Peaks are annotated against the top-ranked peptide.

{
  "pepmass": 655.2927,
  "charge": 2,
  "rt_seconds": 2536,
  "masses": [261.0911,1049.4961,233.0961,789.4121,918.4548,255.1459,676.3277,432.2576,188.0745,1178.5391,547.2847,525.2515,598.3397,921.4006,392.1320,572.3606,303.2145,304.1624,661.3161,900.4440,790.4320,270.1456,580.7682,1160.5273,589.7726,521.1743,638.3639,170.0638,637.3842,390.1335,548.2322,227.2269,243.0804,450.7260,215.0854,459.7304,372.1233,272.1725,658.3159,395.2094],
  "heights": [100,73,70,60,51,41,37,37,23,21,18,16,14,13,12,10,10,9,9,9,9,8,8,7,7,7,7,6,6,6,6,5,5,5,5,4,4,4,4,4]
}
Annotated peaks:
ion	m/z
a2	233.0961
b2-H2O	243.0804
b2	261.0911
y2	303.2145
int EME-H2O	372.1233
int EME	390.1335
b3	392.1320
y6++	395.2094
y3	432.2576
y7-H2O++	450.7260
y7++	459.7304
b4	521.1743
y8++	525.2515
y4	547.2847
y9-H2O++	580.7682
y9++	589.7726
y5-H2O	658.3159
y5	676.3277
y6	789.4121
y7-H2O	900.4440
y7	918.4548
y8	1049.4961
y9-H2O	1160.5273
y9	1178.5391
Proposed peptide: MEMELEDERK
Match confidence: 99%
Modifications: none | Molecular formula: C52H88N14O21S2 | Calculated mass: 1308.5690 Da | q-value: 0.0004 | Observed mass: 1308.571 Da | Termini: one end was not made by the enzyme | Stretches of unproven order: R9-K10

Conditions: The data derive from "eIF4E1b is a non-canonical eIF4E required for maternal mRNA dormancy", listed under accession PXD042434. The origin of the sample is Danio rerio. The digest was prepared with trypsin. Note that fragmentation was by HCD.